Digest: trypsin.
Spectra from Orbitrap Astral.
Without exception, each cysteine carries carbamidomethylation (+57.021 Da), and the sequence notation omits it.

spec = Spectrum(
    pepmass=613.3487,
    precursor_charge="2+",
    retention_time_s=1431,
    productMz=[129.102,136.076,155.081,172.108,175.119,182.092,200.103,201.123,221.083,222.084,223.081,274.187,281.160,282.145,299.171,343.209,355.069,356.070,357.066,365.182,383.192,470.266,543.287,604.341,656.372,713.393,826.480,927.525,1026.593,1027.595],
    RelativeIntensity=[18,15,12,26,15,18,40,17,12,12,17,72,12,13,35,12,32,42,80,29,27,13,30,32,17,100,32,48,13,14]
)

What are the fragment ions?
175.119	y(1)
274.187	y(2)
543.287	y(5)
656.372	y(6)
713.393	y(7)
826.480	y(8)
927.525	y(9)
1026.593	y(10)
200.103	b(2)
299.171	b(3)
182.092	b(2)-H2O
281.160	b(3)-H2O
282.145	b(3)-NH3
383.192	b(4)-NH3
172.108	a(2)
604.341	precursor-H2O(2+)
155.081	int GP
201.123	int VT
1027.595	y(10) M+1

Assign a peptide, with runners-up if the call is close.
1. QAVTLGLGPDVR (confident, 99%)

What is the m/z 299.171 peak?
m/z 299.171 is b(3): the first 3 residues (QAV), charge 1+.

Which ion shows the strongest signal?
m/z 713.393 is labelled y(7), which refers to the last 7 residues (GLGPDVR), charge 1+.